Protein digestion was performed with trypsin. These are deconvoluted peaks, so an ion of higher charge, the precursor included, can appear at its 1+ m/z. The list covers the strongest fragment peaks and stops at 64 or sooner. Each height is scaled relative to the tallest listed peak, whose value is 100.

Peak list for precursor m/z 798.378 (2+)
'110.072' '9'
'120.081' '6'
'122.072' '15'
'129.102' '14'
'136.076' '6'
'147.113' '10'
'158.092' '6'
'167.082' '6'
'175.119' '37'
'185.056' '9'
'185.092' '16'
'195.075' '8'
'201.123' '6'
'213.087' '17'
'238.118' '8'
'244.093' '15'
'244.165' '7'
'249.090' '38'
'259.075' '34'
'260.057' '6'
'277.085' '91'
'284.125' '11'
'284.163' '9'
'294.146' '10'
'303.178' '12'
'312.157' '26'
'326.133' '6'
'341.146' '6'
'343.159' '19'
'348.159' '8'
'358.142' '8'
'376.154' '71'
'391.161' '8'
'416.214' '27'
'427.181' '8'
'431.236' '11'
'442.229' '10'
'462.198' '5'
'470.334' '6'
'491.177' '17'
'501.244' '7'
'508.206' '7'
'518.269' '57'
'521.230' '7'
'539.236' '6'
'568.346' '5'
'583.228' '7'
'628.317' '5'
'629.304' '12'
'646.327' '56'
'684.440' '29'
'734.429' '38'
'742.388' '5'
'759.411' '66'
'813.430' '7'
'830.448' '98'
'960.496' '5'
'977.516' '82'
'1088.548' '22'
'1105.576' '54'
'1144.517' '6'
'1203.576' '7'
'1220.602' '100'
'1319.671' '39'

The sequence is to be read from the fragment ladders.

Converting the precursor at m/z 798.378 (2+) to neutral mass gives 1594.741 Da.

Reading the y ions from the C-terminus, with water plus a proton (19.018) as the start:
y1 175.119: +156.101 = R
y2 303.178: +128.059 = Q
y3 431.236: +128.058 = Q
y4 518.269: +87.033 = S
y5 646.327: +128.058 = Q
y6 759.411: +113.084 = L/I
y7 830.448: +71.037 = A
y8 977.516: +147.068 = F
y9 1105.576: +128.060 = Q
y10 1220.602: +115.026 = D
y11 1319.671: +99.069 = V
Subtracting the last y ion from MH+: 276.08 = a gap, perhaps E + M(+15.99)

b fragments, read from the N-terminus, starting with one proton (1.007):
b2 277.085: +276.078 = a gap, perhaps E + M(+15.99)
b3 376.154: +99.069 = V
b4 491.177: +115.023 = D

The steps fix (276.078 Da)VDQFALQSQQR, where a mass stands for residues that they leave open. L is written for L/I.

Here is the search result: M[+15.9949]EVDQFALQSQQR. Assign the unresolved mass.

M[+15.9949]E accounts for the 276.078 gap (calc. 276.078).
Peptide mass: 1594.741 Da (calculated).

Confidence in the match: 0.99
Interpreted peaks:
  175.12 y1 +R
  303.18 y2 +Q
  431.24 y3 +Q
  518.27 y4 +S
  646.33 y5 +Q
  759.41 y6 +L
  830.45 y7 +A
  977.52 y8 +F
  1105.58 y9 +Q
  1220.60 y10 +D
  1319.67 y11 +V
  277.09 b2 +M[+15.9949]E
  376.15 b3 +V
  491.18 b4 +D
  158.09 y1-17
  501.24 y4-17
  628.32 y5-18
  629.30 y5-17
  742.39 y6-17
  960.50 y8-17
  1088.55 y9-17
  1203.58 y10-17
  213.09 b2-64
  259.08 b2-18
  312.16 b3-64
  358.14 b3-18
  427.18 b4-64
  249.09 a2
  348.16 a3
  244.09 int DQ
  343.16 int VDQ
  391.16 int DQF
  462.20 int DQFA
  120.08 imm(F)